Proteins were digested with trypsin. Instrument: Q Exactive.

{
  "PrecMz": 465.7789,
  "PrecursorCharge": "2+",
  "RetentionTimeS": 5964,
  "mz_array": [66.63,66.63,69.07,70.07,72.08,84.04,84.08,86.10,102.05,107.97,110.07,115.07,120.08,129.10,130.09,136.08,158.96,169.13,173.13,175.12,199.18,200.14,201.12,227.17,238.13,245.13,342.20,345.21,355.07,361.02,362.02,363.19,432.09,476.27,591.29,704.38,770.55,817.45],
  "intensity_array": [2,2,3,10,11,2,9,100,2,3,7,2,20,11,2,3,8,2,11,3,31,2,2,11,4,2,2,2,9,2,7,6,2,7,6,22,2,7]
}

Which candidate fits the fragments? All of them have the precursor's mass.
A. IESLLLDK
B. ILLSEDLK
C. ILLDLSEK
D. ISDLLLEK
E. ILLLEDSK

Select C (ILLDLSEK). Count the b and y ions that match: 1 for A, 4 for B, 6 for C, 2 for D and 4 for E.

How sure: near certain, 99%
Ion assignments:
86.10  immonium L/I
199.18  a2
704.38  y6
173.13  LS-CO internal
227.17  b2
129.10  y1-H2O
84.08  immonium K-NH3
817.45  y7
476.27  y4
591.29  y5
363.19  y3
84.04  immonium E-H2O
342.20  LLD internal
201.12  LS internal
130.09  y1-NH3
102.05  immonium E